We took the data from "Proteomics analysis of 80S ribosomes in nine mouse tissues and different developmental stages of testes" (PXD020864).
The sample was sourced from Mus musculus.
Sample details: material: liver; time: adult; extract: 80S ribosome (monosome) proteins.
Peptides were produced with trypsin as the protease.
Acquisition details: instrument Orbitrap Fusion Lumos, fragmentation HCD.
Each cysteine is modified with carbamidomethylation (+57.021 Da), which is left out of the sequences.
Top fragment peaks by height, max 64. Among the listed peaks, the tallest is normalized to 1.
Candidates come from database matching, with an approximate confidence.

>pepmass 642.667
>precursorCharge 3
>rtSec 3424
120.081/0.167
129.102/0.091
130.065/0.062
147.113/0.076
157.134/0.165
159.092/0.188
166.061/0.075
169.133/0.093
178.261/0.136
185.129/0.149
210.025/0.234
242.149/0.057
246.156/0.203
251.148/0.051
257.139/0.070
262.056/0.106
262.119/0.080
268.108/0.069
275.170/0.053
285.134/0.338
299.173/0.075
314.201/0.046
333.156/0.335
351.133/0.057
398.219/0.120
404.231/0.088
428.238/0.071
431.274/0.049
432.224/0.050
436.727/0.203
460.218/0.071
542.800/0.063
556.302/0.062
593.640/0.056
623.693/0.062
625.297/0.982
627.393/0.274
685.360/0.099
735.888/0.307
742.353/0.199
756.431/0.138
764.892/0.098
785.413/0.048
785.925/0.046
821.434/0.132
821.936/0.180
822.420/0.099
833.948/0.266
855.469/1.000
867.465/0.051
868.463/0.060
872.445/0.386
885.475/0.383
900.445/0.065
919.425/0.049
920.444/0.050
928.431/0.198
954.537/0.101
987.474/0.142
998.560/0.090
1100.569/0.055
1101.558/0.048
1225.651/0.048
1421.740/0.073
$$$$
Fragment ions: 120.081 F immonium, 129.102 y1-H2O, 147.113 y1, 159.092 W immonium, 257.139 a2, 275.170 y2, 285.134 b2, 314.201 y5++, 398.219 b3, 431.274 y3, 593.640 y15+++, 627.393 y5, 742.353 b7, 756.431 y6, 764.892 y13++, 821.434 y14++, 821.936 y14++ 13C, 867.465 y7-H2O, 868.463 y7-NH3, 885.475 y7, 928.431 b8, 998.560 y8
Rank 1: FHLASADWIEEPVRQK
Confidence: 0.99
Mods: none; Molecular formula: C88H132N24O25; Intensity explained: 32%; Bonds covered: 11 of 15; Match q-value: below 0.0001; Protein: Large ribosomal subunit protein mL62 (Mrpl58, Q8R035); Taxon: Mus musculus; Measured neutral mass: 1924.979 Da